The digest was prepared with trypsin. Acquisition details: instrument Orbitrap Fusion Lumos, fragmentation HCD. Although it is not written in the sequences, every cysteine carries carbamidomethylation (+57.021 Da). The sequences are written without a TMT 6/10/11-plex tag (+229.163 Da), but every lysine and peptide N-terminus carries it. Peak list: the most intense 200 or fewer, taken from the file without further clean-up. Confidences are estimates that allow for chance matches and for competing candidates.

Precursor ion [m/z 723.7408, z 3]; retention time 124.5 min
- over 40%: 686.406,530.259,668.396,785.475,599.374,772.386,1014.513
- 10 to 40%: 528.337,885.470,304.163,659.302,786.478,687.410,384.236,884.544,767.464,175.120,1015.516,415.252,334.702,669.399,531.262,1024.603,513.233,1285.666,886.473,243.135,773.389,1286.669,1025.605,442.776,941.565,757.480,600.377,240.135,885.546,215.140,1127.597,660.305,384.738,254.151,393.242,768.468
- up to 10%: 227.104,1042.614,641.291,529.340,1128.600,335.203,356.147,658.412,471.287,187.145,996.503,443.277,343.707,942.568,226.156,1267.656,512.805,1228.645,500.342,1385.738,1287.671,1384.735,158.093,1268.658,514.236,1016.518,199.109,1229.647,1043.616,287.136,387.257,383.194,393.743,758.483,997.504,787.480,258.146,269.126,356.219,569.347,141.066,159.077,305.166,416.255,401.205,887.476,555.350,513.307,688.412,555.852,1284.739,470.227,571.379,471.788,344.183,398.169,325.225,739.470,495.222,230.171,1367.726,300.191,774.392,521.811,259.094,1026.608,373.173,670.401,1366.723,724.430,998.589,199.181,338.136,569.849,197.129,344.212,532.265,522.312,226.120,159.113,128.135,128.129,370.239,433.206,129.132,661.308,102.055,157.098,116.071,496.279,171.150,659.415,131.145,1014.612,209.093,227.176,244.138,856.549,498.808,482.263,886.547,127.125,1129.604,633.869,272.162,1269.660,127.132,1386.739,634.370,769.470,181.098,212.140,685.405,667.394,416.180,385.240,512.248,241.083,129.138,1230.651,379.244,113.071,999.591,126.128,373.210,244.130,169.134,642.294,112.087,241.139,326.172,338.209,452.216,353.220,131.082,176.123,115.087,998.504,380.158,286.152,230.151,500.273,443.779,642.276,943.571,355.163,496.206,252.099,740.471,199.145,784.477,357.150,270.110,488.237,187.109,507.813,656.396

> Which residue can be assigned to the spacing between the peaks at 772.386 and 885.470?
Here the gap is 113.084, a match for leucine or isoleucine (L/I) with its residue mass of 113.084.

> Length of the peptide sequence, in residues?
It contains 19 residues.

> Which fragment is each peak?
175.12: y1+ | 304.16: y2+ | 433.21: y3+ | 530.26: y4+ | 659.30: y5+ | 772.39: y6+ | 885.47: y7+ | 1014.51: y8+ | 1127.60: y9+ | 1228.65: y10+ | 1285.67: y11+ | 1384.74: y12+ | 415.25: b3+ | 528.34: b4+ | 599.37: b5+ | 686.41: b6+ | 785.48: b7+ | 884.54: b8+ | 941.57: b9+ | 1042.61: b10+ | 1284.74: b12+ | 158.09: y1-NH3+ | 286.15: y2-H2O+ | 287.14: y2-NH3+ | 416.18: y3-NH3+ | 512.25: y4-H2O+ | 513.23: y4-NH3+ | 641.29: y5-H2O+ | 642.28: y5-NH3+ | 996.50: y8-H2O+ | 1267.66: y11-H2O+ | 1366.72: y12-H2O+ | 668.40: b6-H2O+ | 767.46: b7-H2O+ | 1024.60: b10-H2O+ | 387.26: a3+ | 500.34: a4+ | 571.38: a5+ | 658.41: a6+ | 757.48: a7+ | 856.55: a8+ | 1014.61: a10+ | 131.08: internal AS-CO | 141.07: internal AS-H2O | 157.10: internal VG | 159.08: internal AS | 159.11: internal SV-CO | 171.15: internal VV-CO | 187.11: internal SV | 187.15: internal TL-CO | 197.13: internal TL-H2O | 199.11: internal EP-CO | 199.15: internal VV | 199.18: internal LL-CO | 209.09: internal EP-H2O | 215.14: internal TL | 227.10: internal EP | 227.18: internal LL | 240.14: internal ASV-H2O | 241.08: internal EE-H2O | 243.14: internal LE | 254.15: internal LAS-H2O | 258.15: internal ASV | 259.09: internal EE | 272.16: internal LAS | 326.17: internal TLE-H2O | 338.14: internal EPE-H2O | 338.21: internal LEL-H2O | 344.18: internal TLE | 356.15: internal EPE | 356.22: internal LEL | 401.21: internal GTLE | 102.06: E immonium | 112.09: R-NH3 immonium | 230.17: tag ion | 126.13: tag reporter | 127.13: tag reporter | 127.13: tag reporter | 128.13: tag reporter | 128.14: tag reporter | 129.13: tag reporter | 129.14: tag reporter | 131.15: tag reporter | 176.12: y1+ isotope | 241.14: internal ASV-H2O isotope | 244.14: internal LE isotope | 305.17: y2+ isotope | 357.15: internal EPE isotope | 416.26: b3+ isotope | 514.24: y4-NH3+ isotope | 529.34: b4+ isotope | 531.26: y4+ isotope | 532.27: y4+ 2nd isotope | 600.38: b5+ isotope | 642.29: y5-H2O+ isotope | 659.42: a6+ isotope | 660.31: y5+ isotope | 661.31: y5+ 2nd isotope | 669.40: b6-H2O+ isotope | 670.40: b6-H2O+ 2nd isotope | 687.41: b6+ isotope | 688.41: b6+ 2nd isotope | 758.48: a7+ isotope | 768.47: b7-H2O+ isotope | 769.47: b7-H2O+ 2nd isotope | 773.39: y6+ isotope | 774.39: y6+ 2nd isotope | 786.48: b7+ isotope | 787.48: b7+ 2nd isotope | 885.55: b8+ isotope | 886.47: y7+ isotope | 886.55: b8+ 2nd isotope | 887.48: y7+ 2nd isotope | 942.57: b9+ isotope | 943.57: b9+ 2nd isotope | 997.50: y8-H2O+ isotope | 998.50: y8-H2O+ 2nd isotope | 1015.52: y8+ isotope | 1016.52: y8+ 2nd isotope | 1025.61: b10-H2O+ isotope | 1026.61: b10-H2O+ 2nd isotope | 1043.62: b10+ isotope | 1128.60: y9+ isotope | 1129.60: y9+ 2nd isotope | 1229.65: y10+ isotope | 1230.65: y10+ 2nd isotope | 1268.66: y11-H2O+ isotope | 1269.66: y11-H2O+ 2nd isotope | 1286.67: y11+ isotope | 1287.67: y11+ 2nd isotope | 1367.73: y12-H2O+ isotope | 1385.74: y12+ isotope | 1386.74: y12+ 2nd isotope

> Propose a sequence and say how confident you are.
GGALASVVGTLELLEPEER (0.99)

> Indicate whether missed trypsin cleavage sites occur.
None present.